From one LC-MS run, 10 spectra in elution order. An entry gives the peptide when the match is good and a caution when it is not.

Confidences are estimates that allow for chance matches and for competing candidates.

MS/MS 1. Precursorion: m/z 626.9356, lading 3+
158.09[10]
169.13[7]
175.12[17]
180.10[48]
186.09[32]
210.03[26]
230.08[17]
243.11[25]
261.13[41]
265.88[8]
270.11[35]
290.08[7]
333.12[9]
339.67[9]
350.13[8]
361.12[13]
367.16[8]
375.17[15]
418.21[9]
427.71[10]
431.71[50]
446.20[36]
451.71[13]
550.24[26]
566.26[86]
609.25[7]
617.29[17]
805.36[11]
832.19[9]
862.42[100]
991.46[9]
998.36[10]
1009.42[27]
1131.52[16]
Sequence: DNDNWTPGDPSKQC[+57.0215]SR with an M+2 precursor
ID confidence: probable
Calculated monoisotopic mass: 1875.7806 Da
Matched intensity: 48%
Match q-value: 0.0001
Neutral mass: 1877.785 Da (M+2 peak)
Fragment ions:
158.09[10] [y1-NH3]
169.13[7] [?]
175.12[17] [y1]
180.10[48] [?]
186.09[32] [?]
210.03[26] [?]
230.08[17] [b2]
243.11[25] [?]
261.13[41] [?]
265.88[8] [?]
270.11[35] [int(PGD)]
290.08[7] [?]
333.12[9] [?]
339.67[9] [y5^2+]
350.13[8] [?]
361.12[13] [?]
367.16[8] [int(PGDP)]
375.17[15] [?]
418.21[9] [?]
427.71[10] [?]
431.71[50] [y7^2+]
446.20[36] [?]
451.71[13] [?]
550.24[26] [y4]
566.26[86] [y10^2+]
609.25[7] [?]
617.29[17] [?]
805.36[11] [?]
832.19[9] [?]
862.42[100] [y7]
991.46[9] [?]
998.36[10] [?]
1009.42[27] [?]
1131.52[16] [y10]

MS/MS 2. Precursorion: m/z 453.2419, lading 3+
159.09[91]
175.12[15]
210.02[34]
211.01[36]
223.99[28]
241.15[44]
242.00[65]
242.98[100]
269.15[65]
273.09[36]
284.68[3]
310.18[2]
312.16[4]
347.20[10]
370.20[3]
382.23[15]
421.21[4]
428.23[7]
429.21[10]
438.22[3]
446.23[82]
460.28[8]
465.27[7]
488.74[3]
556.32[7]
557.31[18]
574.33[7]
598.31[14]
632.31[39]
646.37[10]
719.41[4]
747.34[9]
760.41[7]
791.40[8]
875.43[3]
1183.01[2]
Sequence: [+26.0157]-IELTDWQGNKK
ID confidence: probable
Calculated monoisotopic mass: 1356.7038 Da
Matched intensity: 37%
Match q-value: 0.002
Protein's organism: Salmo salar
Neutral mass: 1356.704 Da
Fragment ions:
159.09[91] [imm(W)]
175.12[15] [?]
210.02[34] [?]
211.01[36] [?]
223.99[28] [?]
241.15[44] [a2]
242.00[65] [?]
242.98[100] [?]
269.15[65] [b2]
273.09[36] [?]
284.68[3] [?]
310.18[2] [?]
312.16[4] [?]
347.20[10] [?]
370.20[3] [?]
382.23[15] [b3]
421.21[4] [?]
428.23[7] [int(QGNK)]
429.21[10] [y7-H2O^2+]
438.22[3] [y7^2+]
446.23[82] [?]
460.28[8] [?]
465.27[7] [b4-H2O]
488.74[3] [y8^2+]
556.32[7] [?]
557.31[18] [y5-NH3]
574.33[7] [y5]
598.31[14] [b5]
632.31[39] [?]
646.37[10] [?]
719.41[4] [?]
747.34[9] [?]
760.41[7] [y6]
791.40[8] [?]
875.43[3] [y7]
1183.01[2] [?]

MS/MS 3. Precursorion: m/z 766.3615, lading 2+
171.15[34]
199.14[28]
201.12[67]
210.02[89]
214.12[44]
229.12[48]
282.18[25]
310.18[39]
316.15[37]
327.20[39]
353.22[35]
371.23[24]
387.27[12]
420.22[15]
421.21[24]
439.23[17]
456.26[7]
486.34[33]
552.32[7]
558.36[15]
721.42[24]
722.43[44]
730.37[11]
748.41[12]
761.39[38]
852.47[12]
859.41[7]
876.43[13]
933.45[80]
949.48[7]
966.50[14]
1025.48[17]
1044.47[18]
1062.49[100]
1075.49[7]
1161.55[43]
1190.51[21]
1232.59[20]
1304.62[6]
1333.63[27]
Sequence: DLLDDTEYKEYK
ID confidence: secure
Calculated monoisotopic mass: 1530.7090 Da
Matched intensity: 19%
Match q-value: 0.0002
Neutral mass: 1530.708 Da
Fragment ions:
171.15[34] [?]
199.14[28] [?]
201.12[67] [a2]
210.02[89] [?]
214.12[44] [?]
229.12[48] [b2]
282.18[25] [?]
310.18[39] [y2]
316.15[37] [?]
327.20[39] [?]
353.22[35] [?]
371.23[24] [?]
387.27[12] [?]
420.22[15] [?]
421.21[24] [y3-H2O]
439.23[17] [?]
456.26[7] [?]
486.34[33] [?]
552.32[7] [?]
558.36[15] [?]
721.42[24] [?]
722.43[44] [?]
730.37[11] [y5]
748.41[12] [?]
761.39[38] [?]
852.47[12] [?]
859.41[7] [y6]
876.43[13] [?]
933.45[80] [?]
949.48[7] [?]
966.50[14] [?]
1025.48[17] [?]
1044.47[18] [?]
1062.49[100] [?]
1075.49[7] [y8]
1161.55[43] [?]
1190.51[21] [y9]
1232.59[20] [?]
1304.62[6] [?]
1333.63[27] [?]

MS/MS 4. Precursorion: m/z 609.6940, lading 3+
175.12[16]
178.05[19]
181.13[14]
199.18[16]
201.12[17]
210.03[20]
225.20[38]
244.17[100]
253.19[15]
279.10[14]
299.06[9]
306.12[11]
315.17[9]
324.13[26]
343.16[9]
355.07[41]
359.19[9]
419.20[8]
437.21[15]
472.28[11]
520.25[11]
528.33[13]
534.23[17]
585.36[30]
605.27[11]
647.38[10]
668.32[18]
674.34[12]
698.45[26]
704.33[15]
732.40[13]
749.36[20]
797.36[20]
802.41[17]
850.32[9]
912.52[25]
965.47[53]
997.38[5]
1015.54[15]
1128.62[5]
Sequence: IKSNLVSSGELILIDPK with an M+1 precursor
ID confidence: probable
Calculated monoisotopic mass: 1825.0561 Da
Matched intensity: 27%
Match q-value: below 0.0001
Protein's organism: Salmo salar
Neutral mass: 1826.060 Da (M+1 peak)
Fragment ions:
175.12[16] [?]
178.05[19] [?]
181.13[14] [?]
199.18[16] [?]
201.12[17] [?]
210.03[20] [?]
225.20[38] [?]
244.17[100] [y2]
253.19[15] [?]
279.10[14] [?]
299.06[9] [?]
306.12[11] [?]
315.17[9] [int(SNL)]
324.13[26] [?]
343.16[9] [?]
355.07[41] [?]
359.19[9] [y3]
419.20[8] [?]
437.21[15] [?]
472.28[11] [y4]
520.25[11] [?]
528.33[13] [?]
534.23[17] [?]
585.36[30] [y5]
605.27[11] [?]
647.38[10] [?]
668.32[18] [?]
674.34[12] [?]
698.45[26] [y6]
704.33[15] [?]
732.40[13] [?]
749.36[20] [?]
797.36[20] [?]
802.41[17] [?]
850.32[9] [?]
912.52[25] [?]
965.47[53] [?]
997.38[5] [?]
1015.54[15] [b10]
1128.62[5] [b11]

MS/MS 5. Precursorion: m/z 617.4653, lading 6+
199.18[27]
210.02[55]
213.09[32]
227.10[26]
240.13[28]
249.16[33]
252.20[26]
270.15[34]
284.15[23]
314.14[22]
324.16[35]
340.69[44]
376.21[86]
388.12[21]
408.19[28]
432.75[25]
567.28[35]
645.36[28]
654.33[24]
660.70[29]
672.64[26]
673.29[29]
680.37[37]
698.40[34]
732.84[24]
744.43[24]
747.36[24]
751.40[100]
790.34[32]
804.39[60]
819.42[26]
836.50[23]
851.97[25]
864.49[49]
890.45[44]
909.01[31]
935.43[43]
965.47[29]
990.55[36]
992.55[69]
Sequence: RHC[+57.0215]ILAIQPDTEFTPPELDASSFHMGPELC[+57.0215]TK with an M+2 precursor
ID confidence: probable
Calculated monoisotopic mass: 3696.7375 Da
Matched intensity: 63%
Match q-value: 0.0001
Neutral mass: 3698.748 Da (M+2 peak)
Fragment ions:
199.18[27] [?]
210.02[55] [?]
213.09[32] [int(PD)]
227.10[26] [int(PE)]
240.13[28] [?]
249.16[33] [?]
252.20[26] [?]
270.15[34] [?]
284.15[23] [b4^2+]
314.14[22] [int(PDT)]
324.16[35] [int(PPE)]
340.69[44] [b5^2+]
376.21[86] [b6^2+]
388.12[21] [?]
408.19[28] [y3]
432.75[25] [b7^2+]
567.28[35] [b4]
645.36[28] [?]
654.33[24] [?]
660.70[29] [?]
672.64[26] [y18^3+]
673.29[29] [?]
680.37[37] [b5]
698.40[34] [?]
732.84[24] [y13^2+]
744.43[24] [?]
747.36[24] [y6]
751.40[100] [b6]
790.34[32] [y14^2+]
804.39[60] [y7]
819.42[26] [?]
836.50[23] [?]
851.97[25] [?]
864.49[49] [b7]
890.45[44] [b15^2+]
909.01[31] [?]
935.43[43] [y8]
965.47[29] [b25^3+]
990.55[36] [?]
992.55[69] [b8]

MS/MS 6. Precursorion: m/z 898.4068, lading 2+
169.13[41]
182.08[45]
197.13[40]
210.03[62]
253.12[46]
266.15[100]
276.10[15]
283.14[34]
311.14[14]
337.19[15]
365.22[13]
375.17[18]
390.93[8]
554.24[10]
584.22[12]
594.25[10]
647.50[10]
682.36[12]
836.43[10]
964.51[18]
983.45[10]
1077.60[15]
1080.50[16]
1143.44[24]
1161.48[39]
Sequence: GSMVQDDEIDAPVSVAY
ID confidence: probable
Calculated monoisotopic mass: 1794.7982 Da
Matched intensity: 26%
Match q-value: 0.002
Protein's organism: Salmo salar
Neutral mass: 1794.799 Da
Fragment ions:
169.13[41] [?]
182.08[45] [y1]
197.13[40] [?]
210.03[62] [?]
253.12[46] [y2]
266.15[100] [?]
276.10[15] [b3]
283.14[34] [?]
311.14[14] [?]
337.19[15] [?]
365.22[13] [?]
375.17[18] [b4]
390.93[8] [?]
554.24[10] [?]
584.22[12] [?]
594.25[10] [?]
647.50[10] [?]
682.36[12] [?]
836.43[10] [?]
964.51[18] [?]
983.45[10] [?]
1077.60[15] [?]
1080.50[16] [?]
1143.44[24] [?]
1161.48[39] [b11]

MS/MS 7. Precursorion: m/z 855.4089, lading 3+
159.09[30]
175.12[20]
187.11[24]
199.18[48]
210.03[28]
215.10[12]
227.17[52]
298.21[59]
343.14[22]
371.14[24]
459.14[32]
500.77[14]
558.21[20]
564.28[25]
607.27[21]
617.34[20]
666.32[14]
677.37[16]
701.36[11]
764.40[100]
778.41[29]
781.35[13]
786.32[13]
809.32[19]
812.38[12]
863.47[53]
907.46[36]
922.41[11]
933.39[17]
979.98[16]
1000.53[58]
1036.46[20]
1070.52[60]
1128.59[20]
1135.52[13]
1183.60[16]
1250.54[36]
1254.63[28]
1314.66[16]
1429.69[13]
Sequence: C[+57.0215]N[-17.0265]LVHSDINVDWQHVFSQNLR
ID confidence: favoured
Neutral mass: 2563.205 Da
Fragment ions:
159.09[30] [imm(W)]
175.12[20] [y1]
187.11[24] [int(VD-CO)]
199.18[48] [?]
210.03[28] [?]
215.10[12] [int(VD)]
227.17[52] [?]
298.21[59] [?]
343.14[22] [a3]
371.14[24] [b3]
459.14[32] [?]
500.77[14] [y8^2+]
558.21[20] [?]
564.28[25] [?]
607.27[21] [b5]
617.34[20] [y5]
666.32[14] [?]
677.37[16] [?]
701.36[11] [?]
764.40[100] [y6]
778.41[29] [?]
781.35[13] [?]
786.32[13] [?]
809.32[19] [b7]
812.38[12] [?]
863.47[53] [y7]
907.46[36] [?]
922.41[11] [b8]
933.39[17] [?]
979.98[16] [?]
1000.53[58] [y8]
1036.46[20] [b9]
1070.52[60] [?]
1128.59[20] [y9]
1135.52[13] [b10]
1183.60[16] [?]
1250.54[36] [b11]
1254.63[28] [?]
1314.66[16] [y10]
1429.69[13] [y11]

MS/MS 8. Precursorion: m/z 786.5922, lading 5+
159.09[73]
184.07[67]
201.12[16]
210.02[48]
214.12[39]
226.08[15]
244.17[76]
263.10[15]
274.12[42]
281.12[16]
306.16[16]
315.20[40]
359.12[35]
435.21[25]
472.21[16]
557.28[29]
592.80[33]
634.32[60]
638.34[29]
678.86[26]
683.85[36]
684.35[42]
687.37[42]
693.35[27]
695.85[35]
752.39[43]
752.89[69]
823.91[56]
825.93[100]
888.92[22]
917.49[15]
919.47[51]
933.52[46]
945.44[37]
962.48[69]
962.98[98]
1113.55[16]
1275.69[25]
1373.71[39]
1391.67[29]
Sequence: NVNKEFHMLATVFDENLSWFLDDNINQFTKAPK with an M+3 precursor
ID confidence: probable
Calculated monoisotopic mass: 3924.9145 Da
Matched intensity: 73%
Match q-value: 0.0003
Protein's organism: Salmo salar
Neutral mass: 3927.925 Da (M+3 peak)
Fragment ions:
159.09[73] [imm(W)]
184.07[67] [?]
201.12[16] [int(TV)]
210.02[48] [?]
214.12[39] [b2]
226.08[15] [?]
244.17[76] [y2]
263.10[15] [int(FD)]
274.12[42] [int(SW)]
281.12[16] [?]
306.16[16] [?]
315.20[40] [y3]
359.12[35] [int(DEN)]
435.21[25] [b7^2+]
472.21[16] [?]
557.28[29] [b9^2+]
592.80[33] [b10^2+]
634.32[60] [b11-H2O^2+]
638.34[29] [y11^2+]
678.86[26] [?]
683.85[36] [b12-H2O^2+]
684.35[42] [b12-NH3^2+]
687.37[42] [?]
693.35[27] [?]
695.85[35] [y12^2+]
752.39[43] [y13^2+]
752.89[69] [y13^2+ M+1]
823.91[56] [b14^2+]
825.93[100] [y14^2+]
888.92[22] [?]
917.49[15] [?]
919.47[51] [?]
933.52[46] [y8]
945.44[37] [b16^2+]
962.48[69] [y16^2+]
962.98[98] [y16^2+ M+1]
1113.55[16] [b9]
1275.69[25] [y11]
1373.71[39] [?]
1391.67[29] [?]

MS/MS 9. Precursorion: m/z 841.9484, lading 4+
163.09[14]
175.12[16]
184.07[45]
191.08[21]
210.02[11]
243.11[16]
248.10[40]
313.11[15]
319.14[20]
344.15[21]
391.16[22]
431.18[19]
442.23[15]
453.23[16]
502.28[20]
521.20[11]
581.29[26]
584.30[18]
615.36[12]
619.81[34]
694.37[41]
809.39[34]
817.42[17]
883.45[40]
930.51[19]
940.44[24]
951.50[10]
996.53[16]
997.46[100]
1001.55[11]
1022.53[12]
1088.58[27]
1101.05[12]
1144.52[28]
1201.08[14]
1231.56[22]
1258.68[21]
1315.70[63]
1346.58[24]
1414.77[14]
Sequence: KHGSTIMGAIGNAVGVIDDLVGGLSALSDLHAFK with an M+1 precursor
ID confidence: probable
Calculated monoisotopic mass: 3362.7657 Da
Matched intensity: 38%
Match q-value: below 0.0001
Protein's organism: Salmo salar
Neutral mass: 3363.764 Da (M+1 peak)
Fragment ions:
163.09[14] [?]
175.12[16] [?]
184.07[45] [?]
191.08[21] [?]
210.02[11] [?]
243.11[16] [int(GNA)]
248.10[40] [?]
313.11[15] [?]
319.14[20] [?]
344.15[21] [int(IDD)]
391.16[22] [?]
431.18[19] [?]
442.23[15] [b9^2+]
453.23[16] [?]
502.28[20] [y4]
521.20[11] [?]
581.29[26] [?]
584.30[18] [b12^2+]
615.36[12] [y5]
619.81[34] [b13^2+]
694.37[41] [?]
809.39[34] [?]
817.42[17] [y7]
883.45[40] [b9]
930.51[19] [y8]
940.44[24] [?]
951.50[10] [?]
996.53[16] [b10]
997.46[100] [?]
1001.55[11] [y9]
1022.53[12] [?]
1088.58[27] [y10]
1101.05[12] [?]
1144.52[28] [?]
1201.08[14] [?]
1231.56[22] [?]
1258.68[21] [y12]
1315.70[63] [y13]
1346.58[24] [?]
1414.77[14] [y14]

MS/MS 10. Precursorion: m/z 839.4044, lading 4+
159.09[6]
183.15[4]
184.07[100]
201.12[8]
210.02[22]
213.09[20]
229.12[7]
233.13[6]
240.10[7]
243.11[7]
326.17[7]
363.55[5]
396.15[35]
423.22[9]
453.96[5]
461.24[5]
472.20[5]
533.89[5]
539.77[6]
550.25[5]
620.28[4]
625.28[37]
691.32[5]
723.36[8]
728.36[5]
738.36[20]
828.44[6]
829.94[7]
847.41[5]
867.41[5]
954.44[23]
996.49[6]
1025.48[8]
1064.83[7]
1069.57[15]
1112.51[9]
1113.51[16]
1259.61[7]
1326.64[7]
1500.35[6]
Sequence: YPDLMAKWEEFFQTLKDVSASEISDFEK with an M+1 precursor
ID confidence: probable
Calculated monoisotopic mass: 3352.5850 Da
Matched intensity: 35%
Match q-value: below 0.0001
Neutral mass: 3353.588 Da (M+1 peak)
Fragment ions:
159.09[6] [imm(W)]
183.15[4] [?]
184.07[100] [?]
201.12[8] [?]
210.02[22] [?]
213.09[20] [?]
229.12[7] [?]
233.13[6] [a2]
240.10[7] [?]
243.11[7] [b2-H2O]
326.17[7] [int(PDL)]
363.55[5] [?]
396.15[35] [?]
423.22[9] [y3]
453.96[5] [?]
461.24[5] [?]
472.20[5] [?]
533.89[5] [?]
539.77[6] [?]
550.25[5] [?]
620.28[4] [b5]
625.28[37] [y5]
691.32[5] [b6]
723.36[8] [?]
728.36[5] [?]
738.36[20] [y6]
828.44[6] [?]
829.94[7] [?]
847.41[5] [?]
867.41[5] [y7]
954.44[23] [y8]
996.49[6] [?]
1025.48[8] [y9]
1064.83[7] [?]
1069.57[15] [?]
1112.51[9] [y10]
1113.51[16] [y10 M+1]
1259.61[7] [y21-NH3^2+]
1326.64[7] [?]
1500.35[6] [?]

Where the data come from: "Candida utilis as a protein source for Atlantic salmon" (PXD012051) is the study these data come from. The specimen is from Salmo salar. The peptides result from digestion with trypsin. The measurements were made on Q Exactive.